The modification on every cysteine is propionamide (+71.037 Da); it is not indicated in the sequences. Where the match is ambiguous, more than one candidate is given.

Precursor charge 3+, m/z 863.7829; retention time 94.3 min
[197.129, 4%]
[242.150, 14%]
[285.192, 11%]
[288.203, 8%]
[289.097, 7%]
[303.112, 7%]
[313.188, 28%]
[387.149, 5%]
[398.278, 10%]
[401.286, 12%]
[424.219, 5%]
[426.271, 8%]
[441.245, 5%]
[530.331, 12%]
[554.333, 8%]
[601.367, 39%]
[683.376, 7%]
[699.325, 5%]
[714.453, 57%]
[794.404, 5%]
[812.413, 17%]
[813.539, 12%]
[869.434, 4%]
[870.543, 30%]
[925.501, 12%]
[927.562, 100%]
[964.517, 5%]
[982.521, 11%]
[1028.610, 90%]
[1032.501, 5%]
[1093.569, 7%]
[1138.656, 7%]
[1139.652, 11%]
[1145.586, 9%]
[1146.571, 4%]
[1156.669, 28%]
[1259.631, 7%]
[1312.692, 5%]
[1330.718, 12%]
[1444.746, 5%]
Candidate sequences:
1. IGAAIQEELGYNCQTGGVIAEILR [confident]
Modified residues: only the fixed ones
Formula: C112H185N31O37S
Calculated mass: 2588.3268 Da
Precursor mass error: +0.0 ppm
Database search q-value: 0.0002
Protein: Nucleolar protein 56 (NOP56, O00567)
Species: Homo sapiens
Measured neutral mass: 2588.327 Da
Order taken from the database: I1-A3, G17-V18, L23-R24
Annotated peaks: y9 = 927.562; y10 = 1028.610; y6 = 714.453; y5 = 601.367; y8 = 870.543; b4 = 313.188; y11 = 1156.669; b8 = 812.413; b3 = 242.150; y3 = 401.286; y4 = 530.331; b9 = 925.501; y12 = 1330.718; y11-NH3 = 1139.652; b10 = 982.521; a4 = 285.192; a5 = 398.278; b11 = 1145.586; b6 = 554.333; b5 = 426.271; y2 = 288.203; b12 = 1259.631; y11-H2O = 1138.656; internal NC = 289.097; internal CQ = 303.112; b7 = 683.376; b8-H2O = 794.404; internal QEE = 387.149; b10-H2O = 964.517

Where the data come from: organism=Homo sapiens. The sample: material: anti-Flag immunoprecipitate from whole-cell lysate; extract: Flag affinity pull-down, SDS-PAGE gel bands. Digestion of the proteins employed trypsin. Instrument: Q Exactive HF; fragmentation: HCD.